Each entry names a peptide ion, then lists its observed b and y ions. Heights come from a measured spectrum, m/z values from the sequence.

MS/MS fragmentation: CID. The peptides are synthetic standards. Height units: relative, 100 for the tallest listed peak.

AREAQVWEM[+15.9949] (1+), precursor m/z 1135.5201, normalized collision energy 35
[357.188,2] = b3
[428.225,3] = b4
[481.175,3] = y3
[556.284,5] = b5
[580.244,1] = y4
[655.352,6] = b6
[708.302,1] = y5
[779.339,1] = y6
[841.432,10] = b7
[908.382,1] = y7
[970.474,100] = b8
[1064.483,1] = y8

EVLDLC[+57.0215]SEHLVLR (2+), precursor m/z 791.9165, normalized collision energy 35
[229.118,4] = b2
[288.203,10] = y2
[342.202,4] = b3
[387.271,20] = y3
[427.248,2] = y7^2
[457.229,16] = b4
[500.355,22] = y4
[507.263,11] = y8^2
[542.242,5] = b9^2
[563.805,56] = y9^2
[570.313,7] = b5
[621.319,47] = y10^2
[637.414,39] = y5
[648.319,3] = b11^2
[677.861,100] = y11^2
[727.395,18] = y12^2
[730.344,9] = b6
[766.457,17] = y6
[817.376,3] = b7
[853.489,46] = y7
[946.419,5] = b8
[1013.520,78] = y8
[1083.478,14] = b9
[1126.604,35] = y9
[1196.562,12] = b10
[1241.631,25] = y10
[1295.630,15] = b11
[1354.715,10] = y11
[1408.714,14] = b12
[1453.783,1] = y12

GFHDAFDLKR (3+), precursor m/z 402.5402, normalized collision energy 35
[152.111,1] = y2^2
[175.119,14] = y1
[205.097,4] = b2
[208.653,100] = y3^2
[229.095,1] = b4^2
[264.614,1] = b5^2
[266.166,3] = y4^2
[303.214,24] = y2
[338.148,1] = b6^2
[339.700,4] = y5^2
[342.156,6] = b3
[375.219,12] = y6^2
[395.661,3] = b7^2
[416.298,11] = y3
[432.732,24] = y7^2
[452.203,1] = b8^2
[457.183,6] = b4
[501.262,61] = y8^2
[516.251,1] = b9^2
[528.220,5] = b5
[531.325,8] = y4
[574.796,1] = y9^2
[675.289,2] = b6
[678.393,2] = y5
[749.430,3] = y6
[790.315,30] = b7
[864.457,1] = y7
[903.400,1] = b8

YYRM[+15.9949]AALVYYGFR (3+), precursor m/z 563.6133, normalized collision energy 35
[175.119,2] = y1
[190.108,1] = y3^2
[242.121,1] = b3^2
[315.639,1] = b4^2
[322.187,5] = y2
[327.134,3] = b2
[351.157,2] = b5^2
[353.171,18] = y5^2
[379.209,42] = y3
[386.676,14] = b6^2
[402.706,21] = y6^2
[443.218,37] = b7^2
[459.248,9] = y7^2
[483.235,3] = b3
[492.752,70] = b8^2
[494.766,3] = y8^2
[530.285,1] = y9^2
[542.272,63] = y4
[574.284,15] = b9^2
[630.270,2] = b4
[655.816,32] = b10^2
[681.853,4] = y11^2
[684.326,11] = b11^2
[705.336,100] = y5
[757.860,3] = b12^2
[772.345,9] = b6
[804.404,24] = y6
[885.429,22] = b7
[917.488,10] = y7
[984.497,15] = b8
[988.525,1] = y8
[1147.560,2] = b9

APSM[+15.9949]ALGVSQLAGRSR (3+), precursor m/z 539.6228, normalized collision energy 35
[169.097,3] = b2
[175.119,1] = y1
[209.630,1] = y3^2
[238.140,1] = y4^2
[256.129,2] = b3
[262.151,1] = y2
[273.659,1] = y5^2
[330.201,1] = y6^2
[394.230,2] = y7^2
[403.165,4] = b4
[418.252,1] = y3
[437.746,4] = y8^2
[474.202,5] = b5
[475.274,3] = y4
[487.281,6] = y9^2
[546.311,1] = y5
[572.333,45] = y11^2
[587.286,3] = b6
[607.852,56] = y12^2
[644.307,1] = b7
[659.395,3] = y6
[678.359,3] = b14^2
[681.370,21] = y13^2
[721.875,2] = b15^2
[724.886,100] = y14^2
[743.376,3] = b8
[773.412,11] = y15^2
[787.453,1] = y7
[830.408,1] = b9
[874.485,1] = y8
[958.466,1] = b10
[1199.609,1] = b13

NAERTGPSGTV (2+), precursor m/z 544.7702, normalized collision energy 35
[186.087,12] = b2
[219.134,5] = y2
[276.155,4] = y3
[315.130,9] = b3
[315.154,9] = b6^2
[363.187,1] = y4
[407.196,3] = b8^2
[435.707,5] = b9^2
[452.230,4] = y9^2
[460.240,26] = y5
[471.231,27] = b4
[486.231,100] = b10^2
[487.749,12] = y10^2
[517.262,18] = y6
[572.279,16] = b5
[618.309,23] = y7
[629.300,26] = b6
[726.353,2] = b7
[774.410,26] = y8
[813.385,17] = b8
[870.406,13] = b9
[903.453,35] = y9
[971.454,3] = b10
[974.490,1] = y10

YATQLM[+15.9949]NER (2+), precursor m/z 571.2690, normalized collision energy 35
[175.119,4] = y1
[235.108,18] = b2
[283.124,1] = y4^2
[304.162,7] = y2
[336.155,11] = b3
[339.666,1] = y5^2
[403.695,6] = y6^2
[418.204,20] = y3
[454.219,100] = y7^2
[464.214,8] = b4
[489.737,9] = y8^2
[565.240,35] = y4
[577.298,2] = b5
[678.324,60] = y5
[724.333,8] = b6
[806.383,29] = y6
[838.376,3] = b7
[907.430,44] = y7
[967.419,4] = b8
[978.467,4] = y8

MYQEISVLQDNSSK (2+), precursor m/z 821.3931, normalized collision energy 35
[234.145,1] = y2
[295.111,2] = b2
[321.177,4] = y3
[423.170,7] = b3
[435.220,7] = y4
[489.249,1] = y9^2
[545.791,1] = y10^2
[550.247,26] = y5
[552.212,19] = b4
[610.312,1] = y11^2
[665.296,47] = b5
[674.341,16] = y12^2
[678.305,50] = y6
[752.328,14] = b6
[791.389,77] = y7
[851.397,12] = b7
[890.458,28] = y8
[964.481,23] = b8
[977.490,100] = y9
[1090.574,21] = y10
[1092.539,11] = b9
[1207.566,4] = b10
[1219.616,16] = y11
[1321.609,4] = b11
[1347.675,3] = y12
[1408.641,4] = b12
[1495.673,2] = b13
[1510.738,1] = y13